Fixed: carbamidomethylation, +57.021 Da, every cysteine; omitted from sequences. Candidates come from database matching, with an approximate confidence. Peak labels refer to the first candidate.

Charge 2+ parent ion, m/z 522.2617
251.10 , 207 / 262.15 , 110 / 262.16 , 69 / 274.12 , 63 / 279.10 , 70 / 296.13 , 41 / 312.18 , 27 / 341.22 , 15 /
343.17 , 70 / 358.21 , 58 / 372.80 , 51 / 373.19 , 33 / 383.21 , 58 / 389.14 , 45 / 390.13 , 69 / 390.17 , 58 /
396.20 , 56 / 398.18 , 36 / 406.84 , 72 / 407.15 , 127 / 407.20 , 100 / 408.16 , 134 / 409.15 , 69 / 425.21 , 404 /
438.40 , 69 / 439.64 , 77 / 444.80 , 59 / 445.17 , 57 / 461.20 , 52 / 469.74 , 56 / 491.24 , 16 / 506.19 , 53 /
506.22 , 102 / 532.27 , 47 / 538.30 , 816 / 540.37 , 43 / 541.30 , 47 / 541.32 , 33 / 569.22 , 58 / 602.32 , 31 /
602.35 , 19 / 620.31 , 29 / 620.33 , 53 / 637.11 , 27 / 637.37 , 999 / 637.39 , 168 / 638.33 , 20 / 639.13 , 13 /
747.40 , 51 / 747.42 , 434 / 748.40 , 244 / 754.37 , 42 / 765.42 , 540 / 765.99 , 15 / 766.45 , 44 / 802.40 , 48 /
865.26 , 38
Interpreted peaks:
y2 +SR 262.15
y3 +Y 425.21
y4 +L 538.30
y5 +V 637.37
y6 +Q 765.42
y6++ 383.21
b3 +DYQ 407.15
b4 +V 506.22
y3-H2O 407.20
y5-NH3 620.33
y6-H2O 747.42
y6-NH3 748.40
b3-H2O 389.14
b3-NH3 390.13
a2 251.10
internal QVL 341.22
Top hit: DYQVLYSR
Assignment confidence: very strong, 99%
Mods: none
Explained intensity: 67%
Backbone bonds with an ion: 5 of 7
Protein match: Methyltransferase (CCNA_01748, A0A0H3C8W5)
Protein positions: 142-149
Organism: Caulobacter vibrioides

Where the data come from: Derived from Caulobacter vibrioides NA1000. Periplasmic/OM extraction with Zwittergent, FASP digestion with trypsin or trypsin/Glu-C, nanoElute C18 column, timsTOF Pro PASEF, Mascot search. Experimental condition: strain: NA1000; medium: PYE. Digestion was done with trypsin. The data come from timsTOF Pro.